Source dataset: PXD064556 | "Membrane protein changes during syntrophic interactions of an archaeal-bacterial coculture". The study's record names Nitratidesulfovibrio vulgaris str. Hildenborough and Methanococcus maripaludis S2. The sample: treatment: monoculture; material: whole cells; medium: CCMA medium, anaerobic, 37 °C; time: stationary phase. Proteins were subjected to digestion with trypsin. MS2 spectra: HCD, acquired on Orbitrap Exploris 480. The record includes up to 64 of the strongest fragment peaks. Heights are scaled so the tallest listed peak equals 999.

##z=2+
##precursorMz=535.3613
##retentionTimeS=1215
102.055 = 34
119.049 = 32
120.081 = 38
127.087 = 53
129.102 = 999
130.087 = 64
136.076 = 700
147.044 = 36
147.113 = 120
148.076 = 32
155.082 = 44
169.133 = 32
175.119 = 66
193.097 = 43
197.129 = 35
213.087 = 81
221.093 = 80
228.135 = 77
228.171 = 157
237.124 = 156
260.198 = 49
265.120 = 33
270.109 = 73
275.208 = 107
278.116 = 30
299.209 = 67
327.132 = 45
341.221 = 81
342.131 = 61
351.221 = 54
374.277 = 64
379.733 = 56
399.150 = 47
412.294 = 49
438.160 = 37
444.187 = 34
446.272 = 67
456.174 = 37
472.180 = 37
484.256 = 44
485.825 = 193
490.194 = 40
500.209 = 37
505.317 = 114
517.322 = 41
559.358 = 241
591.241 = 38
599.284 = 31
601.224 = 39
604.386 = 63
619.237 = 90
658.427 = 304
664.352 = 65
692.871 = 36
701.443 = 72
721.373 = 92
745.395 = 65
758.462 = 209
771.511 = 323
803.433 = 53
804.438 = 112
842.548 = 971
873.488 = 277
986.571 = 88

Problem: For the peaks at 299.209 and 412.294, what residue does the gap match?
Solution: They sit 113.085 apart, and that matches leucine or isoleucine (L/I) (residue mass 113.084).

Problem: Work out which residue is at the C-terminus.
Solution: Arginine (R)

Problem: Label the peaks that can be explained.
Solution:
y1 175.119
b2 228.171
b3 299.209
b4 412.294
y4 446.272
y9^2+ 485.825
y5 559.358
y6 658.427
y7 771.511
y8 842.548

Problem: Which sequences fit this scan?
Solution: VKALVLTAVR
Assignment confidence: 99%
Alternative assignments: n/a